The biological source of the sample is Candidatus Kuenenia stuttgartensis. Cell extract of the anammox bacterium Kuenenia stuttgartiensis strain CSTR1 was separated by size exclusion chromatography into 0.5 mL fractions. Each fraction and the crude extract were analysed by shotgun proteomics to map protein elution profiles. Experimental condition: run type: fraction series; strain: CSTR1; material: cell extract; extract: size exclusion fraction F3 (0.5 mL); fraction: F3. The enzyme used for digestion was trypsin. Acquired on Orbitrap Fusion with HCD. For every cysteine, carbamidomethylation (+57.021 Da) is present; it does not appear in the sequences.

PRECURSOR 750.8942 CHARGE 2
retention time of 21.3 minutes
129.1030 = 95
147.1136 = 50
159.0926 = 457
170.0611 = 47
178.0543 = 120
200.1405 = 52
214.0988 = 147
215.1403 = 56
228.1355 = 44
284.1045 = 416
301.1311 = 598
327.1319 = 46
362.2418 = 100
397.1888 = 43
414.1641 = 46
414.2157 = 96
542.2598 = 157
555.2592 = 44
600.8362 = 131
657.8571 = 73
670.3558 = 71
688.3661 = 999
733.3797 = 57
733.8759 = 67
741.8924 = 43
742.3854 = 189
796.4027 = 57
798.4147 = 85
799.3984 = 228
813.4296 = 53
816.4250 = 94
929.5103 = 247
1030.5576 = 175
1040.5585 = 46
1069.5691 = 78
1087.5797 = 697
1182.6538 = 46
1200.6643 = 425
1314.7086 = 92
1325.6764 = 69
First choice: WNLGTLQPNDSKK 99%
Elemental formula: C66H105N19O21 | Precursor mass error: +0.4 ppm | Intensity explained: 92% | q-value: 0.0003 | Observed mass: 1499.774 Da | Stretches of unproven order: P8-D10, S11-K12
Annotation:
129.1030	y1-18
147.1136	y1
159.0926	imm(W)
200.1405	int(NL-28)
215.1403	int(TL)
228.1355	int(NL)
284.1045	b2-17
301.1311	b2
327.1319	int(PND)
362.2418	y3
397.1888	b3-17
414.1641	int(PNDS)
414.2157	b3
542.2598	int(PNDSK)
555.2592	b5-17
600.8362	y11(2+)
657.8571	y12(2+)
670.3558	y6-18
688.3661	y6
741.8924	p-18(2+)
742.3854	p-17(2+)
796.4027	b7-17
798.4147	y7-18
799.3984	y7-17
813.4296	b7
816.4250	y7
929.5103	y8
1030.5576	y9
1069.5691	y10-18
1087.5797	y10
1182.6538	y11-18
1200.6643	y11
1314.7086	y12